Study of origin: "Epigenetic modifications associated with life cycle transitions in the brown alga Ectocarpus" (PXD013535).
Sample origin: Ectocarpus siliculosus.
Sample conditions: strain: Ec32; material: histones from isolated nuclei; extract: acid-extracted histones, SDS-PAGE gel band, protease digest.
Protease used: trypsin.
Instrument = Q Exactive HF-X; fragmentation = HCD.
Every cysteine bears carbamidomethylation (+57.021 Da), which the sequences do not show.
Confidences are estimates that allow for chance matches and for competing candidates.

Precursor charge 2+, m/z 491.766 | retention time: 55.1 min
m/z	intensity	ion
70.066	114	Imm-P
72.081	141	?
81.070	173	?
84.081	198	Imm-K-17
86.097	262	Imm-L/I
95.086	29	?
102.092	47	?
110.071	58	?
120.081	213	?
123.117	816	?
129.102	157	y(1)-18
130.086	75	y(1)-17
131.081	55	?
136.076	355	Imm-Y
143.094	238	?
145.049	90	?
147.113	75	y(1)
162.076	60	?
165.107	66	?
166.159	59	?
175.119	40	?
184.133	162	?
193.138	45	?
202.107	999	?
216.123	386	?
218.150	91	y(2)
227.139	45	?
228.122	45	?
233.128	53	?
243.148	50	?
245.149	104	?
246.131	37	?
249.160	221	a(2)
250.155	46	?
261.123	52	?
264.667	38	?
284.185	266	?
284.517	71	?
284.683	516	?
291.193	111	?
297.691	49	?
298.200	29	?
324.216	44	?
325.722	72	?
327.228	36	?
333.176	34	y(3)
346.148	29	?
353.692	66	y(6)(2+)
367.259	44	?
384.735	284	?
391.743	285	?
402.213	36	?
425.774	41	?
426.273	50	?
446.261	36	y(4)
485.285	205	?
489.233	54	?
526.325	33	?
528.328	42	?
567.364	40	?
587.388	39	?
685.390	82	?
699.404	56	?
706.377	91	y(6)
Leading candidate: YLPYLDAK - 99%
Mods: none; Calculated mass: 981.5171 Da; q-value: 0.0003; From protein: Thioredoxin domain-containing protein (Esi_0086_0078, D7G810); Location: 17-24; Stretches of unproven order: Y1-L2, P3-Y4